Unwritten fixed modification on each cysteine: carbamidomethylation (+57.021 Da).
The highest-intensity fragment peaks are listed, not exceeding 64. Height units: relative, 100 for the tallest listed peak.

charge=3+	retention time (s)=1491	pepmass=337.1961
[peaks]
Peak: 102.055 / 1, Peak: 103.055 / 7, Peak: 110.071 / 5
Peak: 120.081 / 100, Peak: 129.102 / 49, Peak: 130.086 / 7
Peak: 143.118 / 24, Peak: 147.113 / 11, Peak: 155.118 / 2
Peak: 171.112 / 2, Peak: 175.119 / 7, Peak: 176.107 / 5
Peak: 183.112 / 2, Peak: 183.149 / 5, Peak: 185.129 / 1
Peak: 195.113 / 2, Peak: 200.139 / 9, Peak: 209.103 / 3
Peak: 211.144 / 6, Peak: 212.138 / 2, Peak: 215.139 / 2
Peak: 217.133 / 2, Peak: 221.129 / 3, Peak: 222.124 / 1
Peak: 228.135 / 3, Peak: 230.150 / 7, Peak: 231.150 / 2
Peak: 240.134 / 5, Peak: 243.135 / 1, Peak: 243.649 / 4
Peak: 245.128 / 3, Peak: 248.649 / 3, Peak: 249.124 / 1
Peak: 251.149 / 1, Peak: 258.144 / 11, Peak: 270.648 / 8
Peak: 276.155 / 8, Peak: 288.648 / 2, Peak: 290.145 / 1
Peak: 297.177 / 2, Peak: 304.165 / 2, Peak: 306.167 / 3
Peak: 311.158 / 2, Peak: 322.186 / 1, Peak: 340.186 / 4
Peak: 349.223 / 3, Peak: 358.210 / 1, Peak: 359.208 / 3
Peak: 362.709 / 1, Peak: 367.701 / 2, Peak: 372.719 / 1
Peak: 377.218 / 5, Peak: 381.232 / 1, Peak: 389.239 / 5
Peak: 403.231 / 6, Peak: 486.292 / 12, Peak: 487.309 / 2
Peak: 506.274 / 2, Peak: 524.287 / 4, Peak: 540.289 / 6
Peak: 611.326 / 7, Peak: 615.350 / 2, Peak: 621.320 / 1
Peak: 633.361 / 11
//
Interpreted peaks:
| m/z | ion |
|---|---|
| 147.11 | y1 +K |
| 276.16 | y2 +E |
| 389.24 | y3 +L |
| 486.29 | y4 +P |
| 243.65 | y4(2+) |
| 633.36 | y5 +F |
| 381.23 | y6(2+) +K |
| 249.12 | b2 +FT |
| 377.22 | b3 +K |
| 524.29 | b4 +F |
| 129.10 | y1-H2O |
| 130.09 | y1-NH3 |
| 258.14 | y2-H2O |
| 615.35 | y5-H2O |
| 372.72 | y6-NH3(2+) |
| 359.21 | b3-H2O |
| 506.27 | b4-H2O |
| 221.13 | a2 |
| 349.22 | a3 |
| 183.15 | internal-PL-CO |
| 211.14 | internal-PL |
| 212.14 | internal-TK-H2O |
| 215.14 | internal-LE-CO |
| 217.13 | internal-FP-CO |
| 230.15 | internal-TK |
| 243.14 | internal-LE |
| 245.13 | internal-FP |
| 340.19 | internal-PLE |
| 358.21 | internal-FPL |
| 102.06 | E immonium |
| 120.08 | F immonium |
Peptide: FTKFPLEK, confident, 99%
Error: +2.0 ppm | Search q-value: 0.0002 | Protein: EGF-like domain-containing protein (LOC106606371, A0A1S3S0Q1) | Precursor neutral mass: 1008.566 Da

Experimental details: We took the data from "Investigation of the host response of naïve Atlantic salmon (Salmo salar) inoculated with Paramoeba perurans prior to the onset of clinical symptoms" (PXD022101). Derived from Salmo salar. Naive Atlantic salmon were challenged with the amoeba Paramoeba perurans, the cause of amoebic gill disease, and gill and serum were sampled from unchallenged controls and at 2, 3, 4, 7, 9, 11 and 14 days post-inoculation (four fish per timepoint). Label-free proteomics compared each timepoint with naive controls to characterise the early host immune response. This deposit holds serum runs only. Experimental condition: material: blood serum. The proteins underwent trypsin digestion. Instrument: Q Exactive; fragmentation: HCD.